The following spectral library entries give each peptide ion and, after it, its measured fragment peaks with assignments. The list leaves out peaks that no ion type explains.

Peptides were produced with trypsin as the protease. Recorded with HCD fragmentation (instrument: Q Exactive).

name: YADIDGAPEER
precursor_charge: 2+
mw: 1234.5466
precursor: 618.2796
mz: [86.097, 136.076, 175.119, 201.123, 207.113, 229.118, 235.107, 304.160, 350.134, 355.160, 530.256, 658.314, 773.341, 886.424, 1001.451, 1072.486]
intensity: [51, 100, 20, 31, 46, 8, 29, 10, 64, 12, 33, 51, 68, 19, 43, 9]
ann: ["imm L/I", "imm Y", "y1", "internal DI-CO", "a2", "internal DI", "b2", "y2", "b3", "internal GAPE", "y4", "y6", "y7", "y8", "y9", "y10"]
Match probability: 99%